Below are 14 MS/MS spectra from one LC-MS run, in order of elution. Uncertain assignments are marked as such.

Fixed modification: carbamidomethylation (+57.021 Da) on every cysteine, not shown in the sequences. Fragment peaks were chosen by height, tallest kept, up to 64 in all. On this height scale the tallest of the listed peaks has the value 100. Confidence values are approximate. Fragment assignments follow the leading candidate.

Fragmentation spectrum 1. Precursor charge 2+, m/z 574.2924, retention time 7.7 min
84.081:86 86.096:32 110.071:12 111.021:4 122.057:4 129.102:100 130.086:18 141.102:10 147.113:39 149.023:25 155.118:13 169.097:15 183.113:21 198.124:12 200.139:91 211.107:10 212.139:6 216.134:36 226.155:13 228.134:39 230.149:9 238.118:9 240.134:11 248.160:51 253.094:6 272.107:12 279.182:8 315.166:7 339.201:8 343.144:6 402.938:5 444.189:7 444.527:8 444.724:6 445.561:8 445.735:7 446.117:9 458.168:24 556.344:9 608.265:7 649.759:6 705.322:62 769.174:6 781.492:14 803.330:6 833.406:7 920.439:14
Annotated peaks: none made
Candidate: not identified

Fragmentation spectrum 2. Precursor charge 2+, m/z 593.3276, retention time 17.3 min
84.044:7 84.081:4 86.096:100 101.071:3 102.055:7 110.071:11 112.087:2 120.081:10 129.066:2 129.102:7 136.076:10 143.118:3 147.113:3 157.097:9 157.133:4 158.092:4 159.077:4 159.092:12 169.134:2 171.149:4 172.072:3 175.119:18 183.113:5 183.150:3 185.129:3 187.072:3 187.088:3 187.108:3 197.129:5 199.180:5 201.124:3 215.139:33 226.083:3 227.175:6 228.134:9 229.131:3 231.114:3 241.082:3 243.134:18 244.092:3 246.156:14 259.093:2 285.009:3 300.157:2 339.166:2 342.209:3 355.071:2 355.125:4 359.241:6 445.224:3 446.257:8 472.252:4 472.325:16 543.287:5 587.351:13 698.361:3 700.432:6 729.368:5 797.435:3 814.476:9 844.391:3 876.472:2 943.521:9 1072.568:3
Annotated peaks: none made
Candidate: no peptide assigned

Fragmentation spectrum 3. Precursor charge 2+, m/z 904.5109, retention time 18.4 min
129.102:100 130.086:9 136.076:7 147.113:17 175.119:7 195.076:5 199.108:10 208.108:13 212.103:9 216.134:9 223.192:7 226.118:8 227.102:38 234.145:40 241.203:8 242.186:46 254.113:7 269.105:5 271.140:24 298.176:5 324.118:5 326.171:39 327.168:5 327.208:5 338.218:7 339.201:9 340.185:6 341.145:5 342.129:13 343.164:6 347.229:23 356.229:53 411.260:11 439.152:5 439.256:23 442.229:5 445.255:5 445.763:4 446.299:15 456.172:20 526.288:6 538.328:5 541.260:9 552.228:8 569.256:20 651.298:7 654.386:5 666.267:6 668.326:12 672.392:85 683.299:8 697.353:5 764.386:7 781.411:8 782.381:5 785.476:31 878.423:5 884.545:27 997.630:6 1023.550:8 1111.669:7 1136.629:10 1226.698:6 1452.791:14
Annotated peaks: none made
Candidate: unidentified

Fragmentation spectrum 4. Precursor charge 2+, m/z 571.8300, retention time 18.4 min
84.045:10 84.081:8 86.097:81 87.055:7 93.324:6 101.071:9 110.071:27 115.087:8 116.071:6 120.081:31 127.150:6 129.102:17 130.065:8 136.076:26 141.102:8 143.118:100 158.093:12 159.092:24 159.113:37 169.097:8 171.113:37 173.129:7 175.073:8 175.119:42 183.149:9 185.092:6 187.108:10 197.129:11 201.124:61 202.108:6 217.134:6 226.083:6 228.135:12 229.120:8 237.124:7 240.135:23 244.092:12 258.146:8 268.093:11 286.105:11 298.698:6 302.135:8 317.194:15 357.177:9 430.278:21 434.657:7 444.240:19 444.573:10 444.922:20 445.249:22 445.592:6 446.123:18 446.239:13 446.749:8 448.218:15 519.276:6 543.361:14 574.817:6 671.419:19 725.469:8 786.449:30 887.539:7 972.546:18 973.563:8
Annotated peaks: 175.12 = y1 +R | 317.19 = y3 +AA | 430.28 = y4 +L | 543.36 = y5 +I | 671.42 = y6 +Q | 786.45 = y7 +D | 972.55 = y9 +SV | 171.11 = b2 +AV | 258.15 = b3 +S | 158.09 = y1-NH3 | 240.14 = b3-H2O | 143.12 = a2 | 302.14 = internal SVD | 357.18 = internal DQI | 84.05 = immonium Q-NH3 | 86.10 = immonium L/I | 101.07 = immonium Q
Candidate: AVSVDQILAAR (almost certain)
Modified residues: none; Chemical formula: C49H87N15O16; Precursor mass error: -0.1 ppm; Cleavages seen: 8 of 10; Stretches of unproven order: A1-V2

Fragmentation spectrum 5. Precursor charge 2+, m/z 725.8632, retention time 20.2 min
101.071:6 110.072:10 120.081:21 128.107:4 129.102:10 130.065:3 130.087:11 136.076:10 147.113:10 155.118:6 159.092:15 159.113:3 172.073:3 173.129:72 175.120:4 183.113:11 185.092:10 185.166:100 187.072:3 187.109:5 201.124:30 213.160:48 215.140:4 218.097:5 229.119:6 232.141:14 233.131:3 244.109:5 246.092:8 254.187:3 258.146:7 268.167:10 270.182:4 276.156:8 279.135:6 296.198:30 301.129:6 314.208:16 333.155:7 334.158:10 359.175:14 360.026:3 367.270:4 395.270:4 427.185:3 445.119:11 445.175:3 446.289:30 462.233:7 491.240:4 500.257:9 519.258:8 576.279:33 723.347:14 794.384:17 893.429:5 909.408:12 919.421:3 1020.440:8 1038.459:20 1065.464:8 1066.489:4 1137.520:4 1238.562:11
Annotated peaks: 147.11 = y1 +K | 276.16 = y2 +E | 462.23 = y3 +W | 519.26 = y4 +G | 576.28 = y5 +G | 723.35 = y6 +F | 794.38 = y7 +A | 909.41 = y8 +D | 213.16 = b2 +LV | 129.10 = y1-H2O | 130.09 = y1-NH3 | 258.15 = y2-H2O | 185.17 = a2 | 301.13 = internal GGW | 333.16 = internal AFGG | 120.08 = immonium F | 159.09 = immonium W
Candidate: LVNVNDAFGGWEK at M+2 (highly likely)
Modified residues: none; Chemical formula: C66H97N17O20; Cleavages seen: 9 of 12; Stretches of unproven order: L1-V2, N3-N5

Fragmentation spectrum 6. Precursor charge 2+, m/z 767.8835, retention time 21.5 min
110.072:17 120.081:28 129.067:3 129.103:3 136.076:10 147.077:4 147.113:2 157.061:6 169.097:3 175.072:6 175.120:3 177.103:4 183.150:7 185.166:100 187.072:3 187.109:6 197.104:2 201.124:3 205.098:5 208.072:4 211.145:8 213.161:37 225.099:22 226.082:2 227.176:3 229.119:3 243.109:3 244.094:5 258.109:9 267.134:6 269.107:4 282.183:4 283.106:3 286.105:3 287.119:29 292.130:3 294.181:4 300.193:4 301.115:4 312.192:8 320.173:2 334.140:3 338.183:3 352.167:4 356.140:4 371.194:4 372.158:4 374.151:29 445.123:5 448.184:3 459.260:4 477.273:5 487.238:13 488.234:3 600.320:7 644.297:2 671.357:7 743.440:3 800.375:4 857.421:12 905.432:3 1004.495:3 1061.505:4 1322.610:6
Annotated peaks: none made
Candidate: no reliable match

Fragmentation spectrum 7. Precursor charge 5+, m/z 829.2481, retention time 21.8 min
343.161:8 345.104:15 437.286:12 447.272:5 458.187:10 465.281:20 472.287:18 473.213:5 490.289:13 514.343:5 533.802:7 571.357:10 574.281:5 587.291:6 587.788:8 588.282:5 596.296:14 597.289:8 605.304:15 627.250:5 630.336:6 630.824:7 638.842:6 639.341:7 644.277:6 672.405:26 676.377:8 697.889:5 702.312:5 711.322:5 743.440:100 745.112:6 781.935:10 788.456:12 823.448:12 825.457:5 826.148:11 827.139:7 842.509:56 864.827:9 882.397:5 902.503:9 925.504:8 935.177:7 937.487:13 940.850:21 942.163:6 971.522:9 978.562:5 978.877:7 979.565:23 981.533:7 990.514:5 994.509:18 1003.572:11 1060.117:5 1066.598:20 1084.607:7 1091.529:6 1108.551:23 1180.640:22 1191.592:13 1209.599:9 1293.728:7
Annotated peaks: 571.36 = y5 | 978.56 = y19²⁺ | 1066.60 = b9 | 533.80 = b9²⁺ | 1180.64 = b10 +N
Candidate: SFKLYLNSLNQTAFADTASLEATLRTDLSAAAGKPVTVR at M+1 (about even)

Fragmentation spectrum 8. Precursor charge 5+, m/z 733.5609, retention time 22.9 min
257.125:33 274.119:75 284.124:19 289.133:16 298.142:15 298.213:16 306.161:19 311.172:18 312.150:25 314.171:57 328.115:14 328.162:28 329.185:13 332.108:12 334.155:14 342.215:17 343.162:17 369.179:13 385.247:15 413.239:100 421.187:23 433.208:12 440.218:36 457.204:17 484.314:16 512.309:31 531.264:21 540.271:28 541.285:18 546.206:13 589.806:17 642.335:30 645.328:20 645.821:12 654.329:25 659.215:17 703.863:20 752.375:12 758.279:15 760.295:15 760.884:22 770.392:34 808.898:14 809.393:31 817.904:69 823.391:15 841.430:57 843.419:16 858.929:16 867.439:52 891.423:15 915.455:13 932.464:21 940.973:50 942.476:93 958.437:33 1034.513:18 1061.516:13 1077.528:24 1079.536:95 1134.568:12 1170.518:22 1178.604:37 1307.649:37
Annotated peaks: 541.29 = y4 | 642.34 = y5 +T | 770.39 = y6 +Q | 841.43 = y7 +A | 942.48 = y8 +T | 1079.54 = y9 +H | 540.27 = y9²⁺ | 1178.60 = y10 +V | 589.81 = y10²⁺ | 1307.65 = y11 +E | 654.33 = y11²⁺ | 703.86 = y12²⁺ +V | 760.88 = y13²⁺ +N | 817.90 = y14²⁺ +N | 867.44 = y15²⁺ +V | 940.97 = y16²⁺ +F | 1077.53 = y18²⁺ +SW | 298.21 = b3 +VVV | 413.24 = b4 +D | 512.31 = b5 +V | 843.42 = b8 +SED | 958.44 = b9 +D | 1170.52 = b11 +PD | 752.38 = y6-H2O | 1061.52 = y9-H2O | 531.26 = y9-H2O²⁺ | 645.33 = y11-H2O²⁺ | 808.90 = y14-H2O²⁺ | 809.39 = y14-NH3²⁺ | 858.93 = y15-NH3²⁺ | 932.46 = y16-NH3²⁺ | 385.25 = a4 | 484.31 = a5 | 274.12 = internal SW | 306.16 = internal WF-CO | 311.17 = internal QIS-H2O | 314.17 = internal VVD | 328.12 = internal DDP | 328.16 = internal VNN | 329.19 = internal QIS | 332.11 = internal SED | 334.16 = internal WF | 343.16 = internal DVQ | 421.19 = internal SWF | 440.22 = internal PDVQ | 457.20 = internal NNVE
Candidate: VVVDVSEDDPDVQISWFVNNVEVHTAQTQTHR (almost certain)
Modified residues: none; Chemical formula: C159H243N45O55; Precursor mass error: +2.2 ppm; Cleavages seen: 20 of 31; Stretches of unproven order: S6-D8, P10-D11, V12-I14, S15-W16, Q29-R32

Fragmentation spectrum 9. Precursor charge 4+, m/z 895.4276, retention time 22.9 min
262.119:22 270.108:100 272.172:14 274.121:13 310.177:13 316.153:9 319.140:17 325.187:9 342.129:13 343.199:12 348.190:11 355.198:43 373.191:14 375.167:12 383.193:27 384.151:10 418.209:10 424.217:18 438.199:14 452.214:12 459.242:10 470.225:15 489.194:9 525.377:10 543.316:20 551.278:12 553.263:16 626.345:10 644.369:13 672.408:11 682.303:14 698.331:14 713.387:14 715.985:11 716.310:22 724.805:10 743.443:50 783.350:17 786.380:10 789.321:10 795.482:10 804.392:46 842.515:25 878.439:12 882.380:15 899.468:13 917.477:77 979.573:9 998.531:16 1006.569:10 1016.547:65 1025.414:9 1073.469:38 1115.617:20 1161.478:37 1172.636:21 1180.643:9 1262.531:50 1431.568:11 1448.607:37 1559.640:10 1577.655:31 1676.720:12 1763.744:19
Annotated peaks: 310.18 = y2 +YK | 424.22 = y3 +N | 553.26 = y4 +E | 682.30 = y5 +E | 783.35 = y6 +T | 1161.48 = y10 | 1262.53 = y11 +T | 1448.61 = y12 +W | 724.81 = y12²⁺ | 1577.66 = y13 +E | 789.32 = y13²⁺ | 1676.72 = y14 +V | 1763.74 = y15 +S | 882.38 = y15²⁺ | 1073.47 = y19²⁺ | 715.99 = y19³⁺ | 343.20 = b3 +KDV | 543.32 = b5 +SL | 644.37 = b6 +T | 804.39 = b7 +C | 917.48 = b8 +L | 459.24 = b8²⁺ | 1016.55 = b9 +V | 1115.62 = b10 +V | 1172.64 = b11 +G | 1431.57 = y12-NH3 | 1559.64 = y13-H2O | 325.19 = b3-H2O | 626.35 = b6-H2O | 786.38 = b7-H2O | 899.47 = b8-H2O | 998.53 = b9-H2O | 262.12 = internal FN | 270.11 = internal PGD | 274.12 = internal CL | 316.15 = internal DIS | 319.14 = internal GFN | 373.19 = internal CLV | 375.17 = internal LTC | 383.19 = internal PGDI | 384.15 = internal NPGD | 418.21 = internal VGFN | 470.23 = internal PGDIS
Candidate: KDVSLTCLVVGFNPGDISVEWTSN[Ammonia-loss]GHTEENYK (more likely than not)

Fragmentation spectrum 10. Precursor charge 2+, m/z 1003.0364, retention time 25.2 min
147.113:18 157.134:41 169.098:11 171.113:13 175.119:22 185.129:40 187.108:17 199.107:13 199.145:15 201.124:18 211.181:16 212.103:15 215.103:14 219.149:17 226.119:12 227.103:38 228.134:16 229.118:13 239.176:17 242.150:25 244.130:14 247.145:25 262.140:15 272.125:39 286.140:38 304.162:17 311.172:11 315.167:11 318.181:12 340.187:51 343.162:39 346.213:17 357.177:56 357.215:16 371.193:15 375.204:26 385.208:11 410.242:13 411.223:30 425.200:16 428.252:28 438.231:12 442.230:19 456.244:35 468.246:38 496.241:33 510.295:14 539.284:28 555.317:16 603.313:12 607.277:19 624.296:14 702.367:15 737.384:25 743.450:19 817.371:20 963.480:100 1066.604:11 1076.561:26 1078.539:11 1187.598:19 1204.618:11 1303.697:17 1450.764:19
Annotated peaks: 147.11 = y1 +K | 262.14 = y2 +D | 425.20 = y3 +Y | 496.24 = y4 +A | 624.30 = y5 +Q | 737.38 = y6 +L | 963.48 = y8 +PE | 1076.56 = y9 +L | 1204.62 = y10 +Q | 1303.70 = y11 +V | 1450.76 = y12 +F | 185.13 = b2 +AL | 242.15 = b3 +G | 357.18 = b4 +D | 456.24 = b5 +V | 555.32 = b6 +V | 244.13 = y2-H2O | 607.28 = y5-NH3 | 1187.60 = y10-NH3 | 438.23 = b5-H2O | 157.13 = a2 | 428.25 = a5 | 171.11 = internal LG | 187.11 = internal DV-CO | 199.11 = internal PE-CO | 199.15 = internal VV | 215.10 = internal DV | 219.15 = internal VF-CO | 227.10 = internal PE | 228.13 = internal VQ | 247.15 = internal VF | 272.13 = internal GDV | 286.14 = internal LGD | 340.19 = internal LPE | 346.21 = internal VVF | 371.19 = internal ELQ | 375.20 = internal FVQ | 385.21 = internal LGDV | 442.23 = internal ELQA | 468.25 = internal QLPE | 539.28 = internal PELQA
Candidate: ALGDVVFVQLPELQAYDK (almost certain)
Modified residues: none; Chemical formula: C93H145N21O28; Precursor mass error: +0.7 ppm; Cleavages seen: 15 of 17; Stretches of unproven order: A1-L2, P11-E12

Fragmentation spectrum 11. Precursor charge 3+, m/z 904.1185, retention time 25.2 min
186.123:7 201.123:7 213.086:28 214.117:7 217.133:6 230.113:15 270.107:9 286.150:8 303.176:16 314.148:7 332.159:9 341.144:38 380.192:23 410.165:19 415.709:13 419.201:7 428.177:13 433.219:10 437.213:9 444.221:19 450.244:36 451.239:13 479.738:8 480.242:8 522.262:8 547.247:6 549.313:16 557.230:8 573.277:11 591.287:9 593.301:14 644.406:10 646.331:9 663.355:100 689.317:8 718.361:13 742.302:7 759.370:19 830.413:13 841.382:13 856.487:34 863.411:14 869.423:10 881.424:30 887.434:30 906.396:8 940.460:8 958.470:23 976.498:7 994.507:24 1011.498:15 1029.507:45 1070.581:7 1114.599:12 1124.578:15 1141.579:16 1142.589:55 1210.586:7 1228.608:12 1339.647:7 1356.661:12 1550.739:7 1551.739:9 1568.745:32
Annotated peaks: 830.41 = y6 | 415.71 = y6²⁺ | 958.47 = y7 +Q | 479.74 = y7²⁺ | 1029.51 = y8 +A | 433.22 = y3-H2O | 940.46 = y7-H2O | 1011.50 = y8-H2O | 480.24 = y7²⁺ iso1
Candidate: MALSCTLN[Deamidated]RYLLLMAQEHLEFR (about even) / MALSCTLNRYLLLMAQEHLEFR at M+1 (less likely)

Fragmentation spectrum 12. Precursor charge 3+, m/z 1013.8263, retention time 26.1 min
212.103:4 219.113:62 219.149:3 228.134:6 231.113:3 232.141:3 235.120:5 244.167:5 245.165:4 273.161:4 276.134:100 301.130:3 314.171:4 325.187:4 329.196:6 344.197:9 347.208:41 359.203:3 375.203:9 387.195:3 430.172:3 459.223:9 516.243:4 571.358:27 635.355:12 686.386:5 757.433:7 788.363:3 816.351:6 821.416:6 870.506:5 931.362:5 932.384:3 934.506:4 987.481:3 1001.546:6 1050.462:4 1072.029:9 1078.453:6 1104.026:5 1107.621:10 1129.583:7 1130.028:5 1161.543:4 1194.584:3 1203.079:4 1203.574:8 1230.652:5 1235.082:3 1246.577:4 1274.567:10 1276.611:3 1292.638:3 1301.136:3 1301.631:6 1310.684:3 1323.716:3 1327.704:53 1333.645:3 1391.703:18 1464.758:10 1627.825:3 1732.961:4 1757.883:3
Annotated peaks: 212.10 = y3²⁺ +TM[Oxidation]R | 635.36 = y5 +VL | 821.42 = y7 +AD | 934.51 = y8 +I | 1391.70 = y12 | 1104.03 = y19²⁺ | 1161.54 = y20²⁺ +N[Deamidated] | 1235.08 = y21²⁺ +F | 219.11 = b2 +FA | 276.13 = b3 +G | 375.20 = b4 +V | 359.20 = y3-CH4SO | 571.36 = y5-CH4SO | 686.39 = y6-CH4SO | 870.51 = y8-CH4SO | 1001.55 = y9-CH4SO | 1230.65 = y11-CH4SO | 1327.70 = y12-CH4SO | 1464.76 = y13-CH4SO | 1627.83 = y14-CH4SO | 1072.03 = y19-CH4SO²⁺ | 1203.08 = y21-CH4SO²⁺ | 347.21 = a4 | 228.13 = internal AGV | 325.19 = internal AGVP | 344.20 = internal PVF | 430.17 = internal EYH | 459.22 = internal PVFN[Deamidated] | 516.24 = internal PVFN[Deamidated]G | 1203.57 = y21-CH4SO²⁺ iso1
Candidate: FAGVPVFN[Deamidated]GLTDEYHPTQMIADVLTM[Oxidation]R (highly likely)
Modified residues: deamidation on N8 and oxidation on M26; Chemical formula: C136H207N33O42S2; Precursor mass error: +1.7 ppm; Cleavages seen: 11 of 26; Stretches of unproven order: F1-A2, P5-V6, G9-H15, P16-M19, A21-D22, V23-L24, T25-R27

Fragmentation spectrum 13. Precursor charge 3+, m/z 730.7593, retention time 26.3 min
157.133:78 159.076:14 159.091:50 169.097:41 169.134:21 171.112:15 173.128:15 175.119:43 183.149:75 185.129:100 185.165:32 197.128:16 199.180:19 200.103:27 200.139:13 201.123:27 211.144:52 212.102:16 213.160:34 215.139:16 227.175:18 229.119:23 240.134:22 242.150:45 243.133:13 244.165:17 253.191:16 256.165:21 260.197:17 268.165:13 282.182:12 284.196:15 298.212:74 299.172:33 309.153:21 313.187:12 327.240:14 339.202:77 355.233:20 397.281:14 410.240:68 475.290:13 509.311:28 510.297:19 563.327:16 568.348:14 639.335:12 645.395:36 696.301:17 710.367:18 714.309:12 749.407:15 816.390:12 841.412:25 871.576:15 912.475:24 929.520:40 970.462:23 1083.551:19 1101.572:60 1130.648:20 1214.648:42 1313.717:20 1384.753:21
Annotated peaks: 260.20 = y2 +LK | 475.29 = y4 +NT | 645.40 = y6 +GL | 929.52 = y8 +FH | 1101.57 = y10 +GD | 1214.65 = y11 +I | 1313.72 = y12 +V | 1384.75 = y13 +A | 185.13 = b2 +AL | 298.21 = b3 +I | 397.28 = b4 +V | 1083.55 = y10-H2O | 157.13 = a2 | 268.17 = internal VAP | 282.18 = internal API | 284.20 = internal IVA | 299.17 = internal QAV | 313.19 = internal IQA | 339.20 = internal PIQ | 410.24 = internal APIQ | 509.31 = internal PIQAV
Candidate: ALIVAPIQAVIGDFHGLNTLK (almost certain)
Modified residues: none; Chemical formula: C102H168N26O27; Precursor mass error: -0.5 ppm; Cleavages seen: 11 of 20; Stretches of unproven order: A1-L2, A5-Q8, G12-D13, F14-H15, G16-L17, N18-T19, L20-K21

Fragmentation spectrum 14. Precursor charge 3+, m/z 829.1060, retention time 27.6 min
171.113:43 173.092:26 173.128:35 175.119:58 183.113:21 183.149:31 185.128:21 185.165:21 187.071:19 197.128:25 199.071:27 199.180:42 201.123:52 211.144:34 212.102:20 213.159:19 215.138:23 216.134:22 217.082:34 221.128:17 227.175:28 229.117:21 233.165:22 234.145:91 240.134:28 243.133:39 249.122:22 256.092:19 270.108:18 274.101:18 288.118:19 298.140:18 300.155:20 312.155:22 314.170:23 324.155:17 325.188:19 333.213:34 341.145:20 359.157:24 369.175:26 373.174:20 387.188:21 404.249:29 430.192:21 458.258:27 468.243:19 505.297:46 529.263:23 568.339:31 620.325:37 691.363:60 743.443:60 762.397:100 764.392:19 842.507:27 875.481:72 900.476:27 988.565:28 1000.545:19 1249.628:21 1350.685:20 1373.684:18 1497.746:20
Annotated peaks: 234.15 = y2 +SK | 333.21 = y3 +V | 404.25 = y4 +A | 505.30 = y5 +T | 620.33 = y6 +D | 691.36 = y7 +A | 762.40 = y8 +A | 875.48 = y9 +L | 988.57 = y10 +L | 1373.68 = y13 +D[Cation:Na]TF | 900.48 = y17²⁺ | 1000.55 = y19²⁺ +TV | 171.11 = b2 +LG | 387.19 = b4 +SE | 1249.63 = b12 | 1350.69 = b13 +T | 1497.75 = b14 +F | 216.13 = y2-H2O | 240.13 = b3-H2O | 369.18 = b4-H2O | 468.24 = b5-H2O | 173.09 = internal TA | 173.13 = internal VT-CO | 183.11 = internal VT-H2O | 185.13 = internal AL | 185.17 = internal VL-CO | 187.07 = internal AD | 199.07 = internal SE-H2O | 199.18 = internal LL-CO | 201.12 = internal VT | 213.16 = internal VL | 215.14 = internal LE-CO | 217.08 = internal SE | 221.13 = internal TF-CO | 227.18 = internal LL | 229.12 = internal EV | 243.13 = internal LE | 249.12 = internal TF | 256.09 = internal GSE-H2O | 270.11 = internal ADT-H2O | 274.10 = internal GSE | 288.12 = internal ADT | 314.17 = internal LEA | 359.16 = internal AADT | 373.17 = internal GSEV
Candidate: LGSEVTVLEALDTFLLAADTAVSK + a sodium ion in place of a proton (+21.982 Da) (site open) (highly likely)

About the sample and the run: The enzyme used for digestion was trypsin. Instrument used: Q Exactive. Fragmentation used: HCD.